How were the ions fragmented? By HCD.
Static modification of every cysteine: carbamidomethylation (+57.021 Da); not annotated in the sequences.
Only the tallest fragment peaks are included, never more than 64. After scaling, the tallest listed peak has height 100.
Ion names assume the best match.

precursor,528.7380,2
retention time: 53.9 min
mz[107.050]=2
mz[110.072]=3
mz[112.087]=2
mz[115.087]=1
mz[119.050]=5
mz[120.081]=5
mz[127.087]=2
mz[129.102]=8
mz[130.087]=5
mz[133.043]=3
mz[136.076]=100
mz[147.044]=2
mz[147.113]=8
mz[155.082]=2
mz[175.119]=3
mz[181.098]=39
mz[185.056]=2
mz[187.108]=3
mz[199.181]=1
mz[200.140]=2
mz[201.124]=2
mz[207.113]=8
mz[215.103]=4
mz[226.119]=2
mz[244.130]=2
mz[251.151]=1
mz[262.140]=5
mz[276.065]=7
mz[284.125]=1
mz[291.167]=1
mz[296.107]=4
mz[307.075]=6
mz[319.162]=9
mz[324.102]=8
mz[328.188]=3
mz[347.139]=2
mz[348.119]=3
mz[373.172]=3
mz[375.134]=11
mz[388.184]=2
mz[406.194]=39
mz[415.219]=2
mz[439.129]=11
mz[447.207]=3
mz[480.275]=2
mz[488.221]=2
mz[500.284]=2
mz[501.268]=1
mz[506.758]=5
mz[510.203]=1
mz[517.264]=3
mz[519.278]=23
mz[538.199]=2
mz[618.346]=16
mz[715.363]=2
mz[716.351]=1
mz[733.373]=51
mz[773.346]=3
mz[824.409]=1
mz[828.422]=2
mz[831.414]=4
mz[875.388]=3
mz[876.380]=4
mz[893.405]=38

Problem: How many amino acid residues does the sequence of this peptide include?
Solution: A total of 9 residues.

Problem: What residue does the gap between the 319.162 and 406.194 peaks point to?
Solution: Measured gap 87.032 versus residue mass 87.032: a match to serine (S).

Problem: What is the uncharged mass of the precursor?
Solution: The expression (m/z − 1.00728) × 2 evaluates to 1055.461 Da.

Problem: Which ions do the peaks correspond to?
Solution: 147.113 [y1+]; 262.140 [y2+]; 319.162 [y3+]; 406.194 [y4+]; 519.278 [y5+]; 618.346 [y6+]; 733.373 [y7+]; 893.405 [y8+]; 447.207 [y8++]; 324.102 [b2+]; 439.129 [b3+]; 538.199 [b4+]; 129.102 [y1-H2O+]; 130.087 [y1-NH3+]; 244.130 [y2-H2O+]; 388.184 [y4-H2O+]; 501.268 [y5-H2O+]; 715.363 [y7-H2O+]; 716.351 [y7-NH3+]; 875.388 [y8-H2O+]; 876.380 [y8-NH3+]; 296.107 [a2+]; 510.203 [a4+]; 187.108 [internal DV-CO]; 201.124 [internal IS]; 215.103 [internal DV]; 276.065 [internal CD]; 328.188 [internal DVI]; 373.172 [internal ISGD]; 375.134 [internal CDV]; 415.219 [internal DVIS]; 488.221 [internal CDVI]; 133.043 [imm. C(cam)]; 136.076 [imm. Y]

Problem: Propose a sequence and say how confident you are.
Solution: YCDVISGDK
How sure: almost certain, 99%

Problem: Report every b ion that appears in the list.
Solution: b2, b3 and b4.

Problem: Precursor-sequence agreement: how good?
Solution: From the calculated m/z, 528.7370, an error of +2.0 ppm follows.

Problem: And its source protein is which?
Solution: Pancreatic alpha-amylase (AMY2A, P04746), residues 464 to 472 (shared; other genes: 4).

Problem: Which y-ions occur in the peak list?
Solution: y1, y2, y3, y4, y5, y6, y7 and y8.